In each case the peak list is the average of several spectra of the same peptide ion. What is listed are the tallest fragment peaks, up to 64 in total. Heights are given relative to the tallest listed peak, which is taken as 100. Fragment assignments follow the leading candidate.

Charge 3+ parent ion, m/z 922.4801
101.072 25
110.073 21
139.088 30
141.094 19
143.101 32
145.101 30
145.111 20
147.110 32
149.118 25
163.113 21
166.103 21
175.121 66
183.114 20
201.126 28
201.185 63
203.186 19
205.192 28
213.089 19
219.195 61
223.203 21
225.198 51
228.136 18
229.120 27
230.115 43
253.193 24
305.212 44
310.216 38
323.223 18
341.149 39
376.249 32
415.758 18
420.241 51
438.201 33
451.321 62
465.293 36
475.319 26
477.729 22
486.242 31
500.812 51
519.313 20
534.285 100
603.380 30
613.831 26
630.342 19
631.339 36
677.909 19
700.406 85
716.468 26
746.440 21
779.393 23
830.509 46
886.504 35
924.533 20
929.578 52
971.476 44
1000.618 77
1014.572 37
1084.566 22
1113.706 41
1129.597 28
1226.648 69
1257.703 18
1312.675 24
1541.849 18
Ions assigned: imm. Q at 101.07; y1+ at 175.12; cleaved tag at 305.21; internal PQD at 341.15; b1+ at 420.24; internal PPQD at 438.20; b2+ at 534.29; y11++ at 613.83; b3+ at 631.34; y6+ at 700.41; y8+ at 886.50; b6+ at 971.48; y9+ at 1014.57; b7+ at 1084.57; y10+ at 1129.60; y11+ at 1226.65; b9+ at 1312.68
Possible sequences:
1. [iTRAQ8plex]-DNPPQDLIDLNPN[Deamidated]QSVPTLVDR, 0.99
Modifications: an iTRAQ 8-plex tag on the N-terminus and deamidation on N13
Formula: C112[13C]7H193N32[15N]O42
Backbone bonds with an ion: 12 of 21
Organism: Escherichia coli
Residues the ladder does not order: P4-D6, I8-D9, L10-N11, S15-V16, P17-D21

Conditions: The sample was taken from Escherichia coli. The method of fragmentation was HCD.